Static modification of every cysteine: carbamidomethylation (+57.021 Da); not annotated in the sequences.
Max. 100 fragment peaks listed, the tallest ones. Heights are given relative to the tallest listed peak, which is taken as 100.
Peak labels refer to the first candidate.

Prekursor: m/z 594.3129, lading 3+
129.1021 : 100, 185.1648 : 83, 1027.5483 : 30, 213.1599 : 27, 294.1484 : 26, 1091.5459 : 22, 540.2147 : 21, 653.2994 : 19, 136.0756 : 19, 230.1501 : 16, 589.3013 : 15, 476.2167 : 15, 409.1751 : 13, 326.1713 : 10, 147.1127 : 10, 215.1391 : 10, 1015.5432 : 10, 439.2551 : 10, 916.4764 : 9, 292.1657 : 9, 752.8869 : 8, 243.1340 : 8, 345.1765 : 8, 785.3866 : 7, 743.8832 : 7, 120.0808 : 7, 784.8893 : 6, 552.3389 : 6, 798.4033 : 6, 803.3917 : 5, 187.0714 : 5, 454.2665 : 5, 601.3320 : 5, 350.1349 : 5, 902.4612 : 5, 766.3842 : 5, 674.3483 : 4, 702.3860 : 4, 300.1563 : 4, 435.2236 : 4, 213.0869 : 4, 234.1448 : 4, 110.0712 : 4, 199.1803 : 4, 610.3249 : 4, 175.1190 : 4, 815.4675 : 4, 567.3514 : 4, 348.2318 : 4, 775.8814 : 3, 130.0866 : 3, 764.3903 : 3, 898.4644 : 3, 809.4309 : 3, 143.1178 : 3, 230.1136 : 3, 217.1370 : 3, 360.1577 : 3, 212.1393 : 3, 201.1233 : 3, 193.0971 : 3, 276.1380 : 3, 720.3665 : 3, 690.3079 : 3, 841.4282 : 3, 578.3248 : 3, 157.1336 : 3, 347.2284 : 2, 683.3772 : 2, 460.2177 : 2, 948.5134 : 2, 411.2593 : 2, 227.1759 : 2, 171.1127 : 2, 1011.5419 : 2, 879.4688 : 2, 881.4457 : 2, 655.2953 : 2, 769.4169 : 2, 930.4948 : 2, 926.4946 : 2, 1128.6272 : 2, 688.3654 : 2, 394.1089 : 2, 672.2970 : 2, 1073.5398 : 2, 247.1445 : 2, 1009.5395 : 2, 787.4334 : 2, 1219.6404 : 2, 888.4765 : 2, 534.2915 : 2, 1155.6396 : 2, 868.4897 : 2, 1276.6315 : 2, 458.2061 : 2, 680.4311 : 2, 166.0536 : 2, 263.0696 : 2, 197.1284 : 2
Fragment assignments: 147.1127 -> y_1 +K; 294.1484 -> y_2 +M[Oxidation]; 409.1751 -> y_3 +D; 540.2147 -> y_4 +M; 653.2994 -> y_5 +I; 766.3842 -> y_6 +I; 879.4688 -> y_7 +L; 1091.5459 -> y_9 +PD; 1219.6404 -> y_10 +K; 610.3249 -> y_10++; 720.3665 -> y_12++ +GY; 784.8893 -> y_13++ +E; 841.4282 -> y_14++ +L; 213.1599 -> b_2 +VL; 787.4334 -> b_7; 902.4612 -> b_8 +D; 1015.5432 -> b_9 +L; 1128.6272 -> b_10 +I; 129.1021 -> y_1-H2O; 130.0866 -> y_1-NH3; 230.1501 -> y_2-CH4SO; 276.1380 -> y_2-H2O; 345.1765 -> y_3-CH4SO; 476.2167 -> y_4-CH4SO; 589.3013 -> y_5-CH4SO; 702.3860 -> y_6-CH4SO; 815.4675 -> y_7-CH4SO; 930.4948 -> y_8-CH4SO; 1027.5483 -> y_9-CH4SO; 1073.5398 -> y_9-H2O; 1155.6396 -> y_10-CH4SO; 578.3248 -> y_10-CH4SO++; 688.3654 -> y_12-CH4SO++; 752.8869 -> y_13-CH4SO++; 775.8814 -> y_13-H2O++; 809.4309 -> y_14-CH4SO++; 769.4169 -> b_7-H2O; 185.1648 -> a_2; 300.1563 -> internal LEG; 326.1713 -> internal PDL; 350.1349 -> internal EGY; 360.1577 -> internal IMD; 394.1089 -> internal MDM[Oxidation]; 439.2551 -> internal PDLI; 454.2665 -> internal KPDL; 552.3389 -> internal PDLII; 683.3772 -> internal PDLIIM; 136.0756 -> imm(Y); 785.3866 -> y_13++ iso1
Leading candidate: VLEGYKPDLIIMDM[Oxidation]K
Estimated confidence: high
Modifications: oxidation on M14; Chemical formula: C80H133N17O24S2; Monoisotopic mass: 1779.9151 Da; Precursor error: +1.0 ppm; Matched intensity: 76%; Cleavages seen: 13 of 14; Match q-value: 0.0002; Measured neutral mass: 1779.917 Da; Order not shown by the fragments: G4-Y5

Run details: Digestion protease: trypsin. Fragmentation was carried out by HCD, with Orbitrap Exploris 480 as the instrument.